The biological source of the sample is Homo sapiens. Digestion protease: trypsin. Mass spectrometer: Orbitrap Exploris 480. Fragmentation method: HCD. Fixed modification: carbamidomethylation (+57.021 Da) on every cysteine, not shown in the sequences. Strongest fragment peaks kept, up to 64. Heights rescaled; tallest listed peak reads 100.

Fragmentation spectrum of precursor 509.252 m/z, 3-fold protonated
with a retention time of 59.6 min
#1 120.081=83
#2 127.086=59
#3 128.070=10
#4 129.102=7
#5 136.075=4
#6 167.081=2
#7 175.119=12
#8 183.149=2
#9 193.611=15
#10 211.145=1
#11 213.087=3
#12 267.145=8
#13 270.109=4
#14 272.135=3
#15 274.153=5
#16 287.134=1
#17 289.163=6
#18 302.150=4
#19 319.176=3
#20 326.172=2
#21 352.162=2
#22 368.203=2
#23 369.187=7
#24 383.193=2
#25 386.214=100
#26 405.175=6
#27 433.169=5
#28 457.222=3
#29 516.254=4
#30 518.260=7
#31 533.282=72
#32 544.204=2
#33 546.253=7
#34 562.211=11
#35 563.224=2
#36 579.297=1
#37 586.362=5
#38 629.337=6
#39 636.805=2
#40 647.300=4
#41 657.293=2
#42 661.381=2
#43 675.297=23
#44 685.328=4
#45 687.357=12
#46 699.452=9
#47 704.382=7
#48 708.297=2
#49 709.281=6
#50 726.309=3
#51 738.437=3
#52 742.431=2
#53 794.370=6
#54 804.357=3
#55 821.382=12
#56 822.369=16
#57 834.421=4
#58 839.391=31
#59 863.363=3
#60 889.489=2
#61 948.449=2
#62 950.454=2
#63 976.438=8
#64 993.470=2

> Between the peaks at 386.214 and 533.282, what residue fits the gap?
The spacing comes out at 147.068. That corresponds to phenylalanine (F), residue mass 147.068.

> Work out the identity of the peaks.
y1 175.12 | y2 289.16 | y3 386.21 | y3(2+) 193.61 | y4 533.28 | y4(2+) 267.15 | y5 704.38 | b2 211.15 | b3 326.17 | b4 383.19 | b5 546.25 | b6 675.30 | b7 822.37 | b8 993.47 | y2-NH3 272.14 | y3-H2O 368.20 | y3-NH3 369.19 | y4-NH3 516.25 | y5-NH3 687.36 | y6-NH3 834.42 | b6-H2O 657.29 | b7-H2O 804.36 | b8-NH3 976.44 | a2 183.15 | a5 518.26 | a6 647.30 | a7 794.37 | int. PD 213.09 | int. PDG 270.11 | int. FK(carb) 319.18 | int. PDGY 433.17 | int. PDGYE 562.21 | int. PDGYEF 709.28 | imm F 120.08 | imm Y 136.08

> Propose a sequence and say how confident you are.
LPDGYEFK(carb)FPNR (confidence 90%)